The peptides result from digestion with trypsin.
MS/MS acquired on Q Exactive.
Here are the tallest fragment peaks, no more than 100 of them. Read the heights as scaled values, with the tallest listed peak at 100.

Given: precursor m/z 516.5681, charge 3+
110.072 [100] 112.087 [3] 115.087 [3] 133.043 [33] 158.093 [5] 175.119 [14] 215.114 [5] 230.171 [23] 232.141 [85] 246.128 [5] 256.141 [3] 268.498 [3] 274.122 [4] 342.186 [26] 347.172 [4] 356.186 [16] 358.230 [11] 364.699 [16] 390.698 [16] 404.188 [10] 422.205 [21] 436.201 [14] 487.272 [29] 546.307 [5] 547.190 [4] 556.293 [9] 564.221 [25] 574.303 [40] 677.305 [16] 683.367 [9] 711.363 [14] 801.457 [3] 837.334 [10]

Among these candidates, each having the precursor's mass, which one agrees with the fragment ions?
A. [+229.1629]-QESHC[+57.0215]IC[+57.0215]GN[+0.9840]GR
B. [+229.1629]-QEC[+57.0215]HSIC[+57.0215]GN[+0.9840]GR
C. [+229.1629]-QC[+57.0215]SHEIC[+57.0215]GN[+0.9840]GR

The answer is A. Matched fragment ions of the b and y series: 13 for A, 9 for B and 8 for C.

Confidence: 99%
Identified fragments: H immonium (110.072), R-NH3 immonium (112.087), C(cam) immonium (133.043), y1-NH3 (158.093), y1 (175.119), y2-NH3 (215.114), tag ion (230.171), y2 (232.141), int(C[+57.0215]I-CO) (246.128), int(C[+57.0215]I) (274.122), y3 (347.172), b4^2 (356.186), b1 (358.230), y4 (404.188), b5^2 (436.201), b2 (487.272), a3 (546.307), y5-NH3 (547.190), b3-H2O (556.293), y5 (564.221), b3 (574.303), y6 (677.305), a4 (683.367), b4 (711.363), y7 (837.334)